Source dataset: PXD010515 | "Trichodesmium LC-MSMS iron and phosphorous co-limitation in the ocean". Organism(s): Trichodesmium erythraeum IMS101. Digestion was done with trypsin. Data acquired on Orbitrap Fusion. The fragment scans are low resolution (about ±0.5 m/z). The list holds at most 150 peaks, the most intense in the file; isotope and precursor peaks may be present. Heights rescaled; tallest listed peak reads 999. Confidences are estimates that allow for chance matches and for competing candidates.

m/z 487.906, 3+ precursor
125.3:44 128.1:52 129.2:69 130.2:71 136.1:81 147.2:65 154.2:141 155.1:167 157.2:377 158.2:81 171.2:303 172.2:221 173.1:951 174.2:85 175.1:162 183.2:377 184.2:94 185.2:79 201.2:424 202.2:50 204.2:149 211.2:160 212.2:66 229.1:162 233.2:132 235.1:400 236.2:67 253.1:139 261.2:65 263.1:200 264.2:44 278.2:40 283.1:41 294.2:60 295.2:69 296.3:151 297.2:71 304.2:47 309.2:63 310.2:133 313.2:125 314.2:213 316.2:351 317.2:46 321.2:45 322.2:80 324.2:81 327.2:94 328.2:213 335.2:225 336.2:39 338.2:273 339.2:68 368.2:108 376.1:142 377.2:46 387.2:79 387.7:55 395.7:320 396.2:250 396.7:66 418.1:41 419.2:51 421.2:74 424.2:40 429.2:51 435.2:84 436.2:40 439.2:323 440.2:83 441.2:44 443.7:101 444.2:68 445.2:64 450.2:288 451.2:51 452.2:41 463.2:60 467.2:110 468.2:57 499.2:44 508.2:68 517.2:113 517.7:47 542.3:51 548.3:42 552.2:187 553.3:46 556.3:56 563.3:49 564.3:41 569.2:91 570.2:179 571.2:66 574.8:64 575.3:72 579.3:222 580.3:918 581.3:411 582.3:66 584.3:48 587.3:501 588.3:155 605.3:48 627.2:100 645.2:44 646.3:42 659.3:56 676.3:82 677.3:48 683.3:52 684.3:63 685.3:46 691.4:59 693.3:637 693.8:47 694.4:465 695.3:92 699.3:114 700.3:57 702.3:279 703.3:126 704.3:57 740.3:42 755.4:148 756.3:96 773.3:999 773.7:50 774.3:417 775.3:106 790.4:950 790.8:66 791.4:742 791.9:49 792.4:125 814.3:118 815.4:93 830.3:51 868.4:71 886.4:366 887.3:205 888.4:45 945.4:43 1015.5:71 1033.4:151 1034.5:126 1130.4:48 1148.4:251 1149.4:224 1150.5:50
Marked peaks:
147.2	y1+
173.1	a2+
201.2	b2+
204.2	y2+
235.1	y6+++
296.3	b3-H2O+ or y8+++
314.2	b3+
335.2	y3+
387.2	y7++
429.2	b4+
443.7	y8++
450.2	y4+
451.2	y4+ isotope
517.2	y9++
569.2	y5-H2O+
574.8	y10++
587.3	y5+
588.3	y5+ isotope
702.3	y6+
703.3	y6+ isotope
755.4	y7-H2O+
773.3	y7+
886.4	y8+
887.3	y8+ isotope
1033.4	y9+
1034.5	y9+ isotope
1148.4	y10+
1149.4	y10+ isotope
Assignment: LSIDFIADHDMGK
Certainty: 99%
Mods: none; Share of listed intensity explained: 31%; Species: Trichodesmium erythraeum; Residues the ladder does not order: L1-S2